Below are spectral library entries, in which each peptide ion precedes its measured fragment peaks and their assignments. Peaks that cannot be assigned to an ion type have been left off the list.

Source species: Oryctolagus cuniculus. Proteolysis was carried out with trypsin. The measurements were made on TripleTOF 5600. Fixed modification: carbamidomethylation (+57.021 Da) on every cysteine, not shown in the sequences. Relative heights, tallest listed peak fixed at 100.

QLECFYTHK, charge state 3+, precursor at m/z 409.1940
* 102.056(30) "Imm-E"
* 110.073(98) "Imm-H"
* 120.081(100) "Imm-F"
* 129.103(22) "y(1)-H2O"
* 130.087(17) "y(1)-NH3"
* 133.044(25) "Imm-C(cam)"
* 136.074(50) "Imm-Y"
* 147.116(20) "y(1)"
* 224.138(37) "b(2)-H2O"
* 225.123(26) "b(2)-NH3"
* 266.161(81) "y(2)-H2O"
* 284.174(81) "y(2)"
* 353.185(45) "b(3)-H2O"
* 354.166(14) "b(3)-NH3"
* 367.217(17) "y(3)-H2O"
* 385.220(92) "y(3)"
* 428.198(25) "y(6)++"
* 483.714(28) "y(7)-H2O++"
* 513.219(45) "b(4)-H2O"
* 514.200(17) "b(4)-NH3"
* 530.271(20) "y(4)-H2O"
* 548.282(99) "y(4)"
* 660.293(26) "b(5)-H2O"
* 677.352(11) "y(5)-H2O"
* 695.354(52) "y(5)"
* 838.358(8) "y(6)-NH3"
* 855.390(37) "y(6)"
* 966.422(6) "y(7)-H2O"
Posterior probability: 99%

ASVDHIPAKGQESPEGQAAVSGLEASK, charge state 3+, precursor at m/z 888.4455
* 102.056(9) "Imm-E"
* 110.072(17) "Imm-H"
* 223.155(18) "int HI-CO"
* 234.144(40) "y(2)"
* 240.139(11) "b(3)-H2O"
* 251.150(11) "int HI"
* 253.094(32) "int DH"
* 258.143(11) "b(3)"
* 284.123(8) "int PEG"
* 305.184(28) "y(3)"
* 328.160(9) "int GQAA"
* 387.189(11) "int SGLE"
* 416.215(16) "y(4)-H2O"
* 434.229(23) "y(4)"
* 482.236(62) "a(5)"
* 492.225(13) "b(5)-H2O"
* 510.231(98) "b(5)"
* 547.316(9) "y(5)"
* 554.254(16) "int PEGQAA"
* 595.319(47) "a(6)"
* 604.334(24) "y(6)"
* 605.306(18) "b(6)-H2O"
* 623.315(100) "b(6)"
* 691.362(63) "y(7)"
* 790.420(22) "y(8)"
* 791.405(18) "b(8)"
* 861.472(30) "y(9)"
* 932.498(37) "y(10)"
* 1117.578(38) "y(12)"
* 1343.683(23) "y(14)"
* 1430.713(10) "y(15)"
* 2041.027(16) "y(21)"
Posterior probability: 99%

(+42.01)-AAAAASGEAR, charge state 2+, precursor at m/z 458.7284
* 175.117(79) "y(1)"
* 185.093(89) "b(2)"
* 256.128(79) "b(3)"
* 449.729(45) "prec-H2O++"
* 519.246(77) "y(5)"
* 590.289(100) "y(6)"
* 661.325(45) "y(7)"
* 732.350(34) "y(8)"
* 803.394(23) "y(9)"
Posterior probability: 99%

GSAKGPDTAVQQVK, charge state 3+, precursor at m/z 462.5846
* 117.067(15) "a(2)"
* 246.177(24) "y(2)"
* 270.107(24) "int GPD"
* 344.197(15) "b(4)"
* 357.214(45) "y(3)-NH3"
* 371.153(21) "int GPDT"
* 374.238(15) "y(3)"
* 401.217(36) "b(5)"
* 481.244(12) "b(6)-NH3"
* 484.286(33) "y(4)-H2O"
* 485.273(54) "y(4)-NH3"
* 502.292(50) "y(4)"
* 601.370(100) "y(5)"
* 613.289(26) "b(7)"
* 672.406(20) "y(6)"
* 696.332(23) "b(8)-H2O"
* 714.333(31) "b(8)"
* 767.365(18) "b(9)-H2O"
* 773.443(8) "y(7)"
* 785.384(36) "b(9)"
* 1042.542(12) "y(10)"
Posterior probability: 99%

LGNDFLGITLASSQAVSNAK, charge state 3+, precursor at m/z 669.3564
* 120.079(29) "Imm-F"
* 129.103(54) "y(1)-H2O"
* 201.122(25) "y(2)-NH3"
* 218.148(46) "y(2)"
* 257.161(21) "a(3)"
* 272.158(36) "int GIT"
* 273.117(34) "int SNA"
* 287.097(42) "int GND"
* 315.172(29) "y(3)-NH3"
* 318.182(21) "int FLG"
* 376.186(21) "int DFL"
* 400.180(34) "b(4)"
* 419.228(100) "y(4)"
* 501.265(29) "y(5)-NH3"
* 530.217(30) "b(5)-NH3"
* 547.245(21) "b(5)"
* 589.329(91) "y(6)"
* 643.312(17) "b(6)-NH3"
* 660.325(34) "b(6)"
* 700.369(52) "y(7)-NH3"
* 717.365(55) "b(7)"
* 804.420(17) "y(8)"
* 813.424(17) "b(8)-NH3"
* 891.442(63) "y(9)"
* 913.480(38) "b(9)-H2O"
* 962.489(50) "y(10)"
Posterior probability: 99%

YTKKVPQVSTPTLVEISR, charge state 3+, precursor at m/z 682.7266
* 136.075(46) "Imm-Y"
* 175.118(14) "y(1)"
* 198.123(9) "int PQ-CO"
* 201.124(18) "int IS"
* 215.140(9) "int TL"
* 226.120(43) "int PQ"
* 229.120(21) "int VE"
* 237.120(20) "a(2)"
* 247.105(9) "b(2)-H2O"
* 312.194(12) "int PTL"
* 325.185(20) "int VPQ"
* 375.240(23) "y(3)"
* 486.269(11) "y(4)-H2O"
* 504.281(29) "y(4)"
* 521.301(9) "b(4)"
* 602.372(15) "b(5)-H2O"
* 603.344(49) "y(5)"
* 620.368(23) "b(5)"
* 716.422(40) "y(6)"
* 817.481(61) "y(7)"
* 914.529(100) "y(8)"
* 1015.579(26) "y(9)"
* 1102.617(44) "y(10)"
Posterior probability: 99%